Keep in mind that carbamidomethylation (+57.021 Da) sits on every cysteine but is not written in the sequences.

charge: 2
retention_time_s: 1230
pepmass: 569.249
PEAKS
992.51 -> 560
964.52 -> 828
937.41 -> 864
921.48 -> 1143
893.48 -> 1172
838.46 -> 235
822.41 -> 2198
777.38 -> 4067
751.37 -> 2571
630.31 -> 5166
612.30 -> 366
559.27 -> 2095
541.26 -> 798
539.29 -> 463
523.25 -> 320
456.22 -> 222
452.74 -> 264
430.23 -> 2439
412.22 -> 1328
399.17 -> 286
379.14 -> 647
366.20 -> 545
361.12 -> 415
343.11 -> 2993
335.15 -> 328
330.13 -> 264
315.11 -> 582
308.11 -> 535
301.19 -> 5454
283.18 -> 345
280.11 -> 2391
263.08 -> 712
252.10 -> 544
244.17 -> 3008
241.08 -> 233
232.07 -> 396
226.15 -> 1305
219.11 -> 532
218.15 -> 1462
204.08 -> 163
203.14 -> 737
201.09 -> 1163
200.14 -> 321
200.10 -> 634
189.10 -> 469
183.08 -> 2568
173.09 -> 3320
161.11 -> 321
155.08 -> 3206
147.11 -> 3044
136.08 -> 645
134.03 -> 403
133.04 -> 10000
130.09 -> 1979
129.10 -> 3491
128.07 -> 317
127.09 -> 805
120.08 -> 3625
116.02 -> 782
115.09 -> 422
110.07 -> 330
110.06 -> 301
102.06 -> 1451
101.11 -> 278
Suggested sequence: EACFAEEGPK, 99%
PTMs: only the fixed ones
Bond coverage: 8 of 9
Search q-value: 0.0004
Protein match: Albumin (ALB, P35747)
Species: Equus caballus
Peak annotations: [(101.11, "Imm-K"), (102.06, "a1"), (120.08, "Imm-F"), (127.09, "int. GP-CO"), (129.10, "y1-H2O"), (130.09, "y1-NH3"), (133.04, "Imm-C(cam)"), (147.11, "y1"), (155.08, "int. GP"), (173.09, "a2"), (183.08, "b2-H2O"), (201.09, "b2"), (204.08, "int. AC-CO"), (219.11, "int. FA"), (226.15, "y2-H2O"), (232.07, "int. AC"), (244.17, "y2"), (280.11, "int. CF-CO"), (283.18, "y3-H2O"), (301.19, "y3"), (308.11, "int. CF"), (330.13, "int. AEE"), (343.11, "b3-H2O"), (361.12, "b3"), (379.14, "int. ACF"), (412.22, "y4-H2O"), (430.23, "y4"), (541.26, "y5-H2O"), (559.27, "y5"), (612.30, "y6-H2O"), (630.31, "y6"), (777.38, "y7"), (937.41, "y8")]

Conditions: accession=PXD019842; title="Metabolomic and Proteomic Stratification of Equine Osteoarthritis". This one is from Equus caballus. Sample conditions: material: synovial fluid; extract: ProteoMiner depleted. For digestion, trypsin was used. MS instrument: Q Exactive.